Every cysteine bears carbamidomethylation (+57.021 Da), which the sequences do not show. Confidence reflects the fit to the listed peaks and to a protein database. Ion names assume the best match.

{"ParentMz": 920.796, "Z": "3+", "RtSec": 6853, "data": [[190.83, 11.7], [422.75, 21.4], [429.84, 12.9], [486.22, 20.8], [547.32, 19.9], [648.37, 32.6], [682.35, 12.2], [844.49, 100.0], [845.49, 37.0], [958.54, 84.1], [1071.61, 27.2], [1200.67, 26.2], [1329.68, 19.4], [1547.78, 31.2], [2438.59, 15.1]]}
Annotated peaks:
y8^2	422.75
b5	486.22
y5	547.32
y6	648.37
b7-H2O	682.35
y8	844.49
y9	958.54
y10	1071.61
y11	1200.67
y12	1329.68
y14	1547.78
First choice: ADLDALTTAQNVSMEEINPVTGLTTR
Assignment confidence: probable
Runners-up: none
PTMs: none
Elemental formula: C115H194N32O44S
Calculated monoisotopic mass: 2759.3647 Da
Explained intensity: 84%
Cleavages seen: 9 of 25
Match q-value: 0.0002
Protein: Globin domain-containing protein (RvY_16351, A0A1D1VZ19)
Position in protein: 8-33
Order taken from the database: A1-A5, L6-V12, S13-M14, P19-V20, G22-R26

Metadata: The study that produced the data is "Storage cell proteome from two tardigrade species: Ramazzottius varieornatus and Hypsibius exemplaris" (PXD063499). The study's record names Ramazzottius varieornatus and Hypsibius exemplaris. The sample: material: storage cells; treatment: starved 48 h. Peptides were produced with trypsin as the protease. MS/MS on Orbitrap Exploris 480, fragmentation by HCD.